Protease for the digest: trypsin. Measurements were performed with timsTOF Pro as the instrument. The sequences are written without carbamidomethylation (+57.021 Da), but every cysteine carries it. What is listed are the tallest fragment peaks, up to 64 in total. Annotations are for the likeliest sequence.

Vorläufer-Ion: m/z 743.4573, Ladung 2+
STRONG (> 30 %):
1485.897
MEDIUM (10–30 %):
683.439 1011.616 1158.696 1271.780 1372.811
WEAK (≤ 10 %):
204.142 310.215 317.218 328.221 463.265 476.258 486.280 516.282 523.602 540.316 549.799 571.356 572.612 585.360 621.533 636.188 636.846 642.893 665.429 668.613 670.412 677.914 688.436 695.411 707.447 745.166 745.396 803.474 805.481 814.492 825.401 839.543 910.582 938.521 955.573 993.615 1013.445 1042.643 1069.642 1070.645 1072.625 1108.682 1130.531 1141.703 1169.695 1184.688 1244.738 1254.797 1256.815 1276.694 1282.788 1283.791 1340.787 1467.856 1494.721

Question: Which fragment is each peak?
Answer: y3 317.218, y7 683.439, y8 839.543, y9 910.582, y10 1011.616, y11 1158.696, y12 1271.780, y13 1372.811, b3 328.221, b7 803.474, b10 1070.645, b11 1169.695, b11^2+ 585.360, b12 1282.788, b13^2+ 670.412, y10-18 993.615, y13-18^2+ 677.914, b3-18 310.215, a10 1042.643, a11 1141.703, a12 1254.797, int. FTAR 476.258, b12 isotope 1283.791

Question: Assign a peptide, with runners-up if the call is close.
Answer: ITIFTARPGIVIGK (0.99)

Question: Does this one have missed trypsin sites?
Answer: No.

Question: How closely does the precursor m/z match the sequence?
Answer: Against the calculated m/z of 743.4612, the error is -5.3 ppm.